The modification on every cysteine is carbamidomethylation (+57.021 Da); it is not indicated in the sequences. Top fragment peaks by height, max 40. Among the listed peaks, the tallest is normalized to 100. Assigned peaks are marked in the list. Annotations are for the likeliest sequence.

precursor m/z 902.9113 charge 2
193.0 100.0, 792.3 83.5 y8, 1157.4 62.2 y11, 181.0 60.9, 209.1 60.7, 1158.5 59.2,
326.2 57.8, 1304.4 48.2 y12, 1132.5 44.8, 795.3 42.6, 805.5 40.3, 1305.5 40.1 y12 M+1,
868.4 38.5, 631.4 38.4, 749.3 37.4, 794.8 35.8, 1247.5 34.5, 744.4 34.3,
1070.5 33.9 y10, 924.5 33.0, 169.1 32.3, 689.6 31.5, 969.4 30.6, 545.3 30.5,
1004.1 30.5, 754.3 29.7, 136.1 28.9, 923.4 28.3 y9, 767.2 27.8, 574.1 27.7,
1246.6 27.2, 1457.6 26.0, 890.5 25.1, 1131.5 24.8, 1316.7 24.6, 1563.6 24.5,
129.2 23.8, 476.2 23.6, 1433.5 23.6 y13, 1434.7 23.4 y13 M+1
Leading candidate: NKEEFSFMSAGVSSER 90%
PTMs: none
Chemical formula: C76H117N21O28S
Theoretical neutral mass: 1803.8098 Da
Mass error: -1.0 ppm
Bond coverage: 6 of 15
From protein: ornithine cyclodeaminase (Tery_4659, Q10VU6)
Protein's organism: Trichodesmium erythraeum
Order not shown by the fragments: N1-E3, S9-R16

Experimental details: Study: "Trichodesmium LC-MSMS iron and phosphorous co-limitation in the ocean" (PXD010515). Material from Trichodesmium erythraeum IMS101 was analysed. The digest was prepared with trypsin. Data were collected on Orbitrap Fusion. Fragment masses are of low resolution, good to about 0.5 m/z.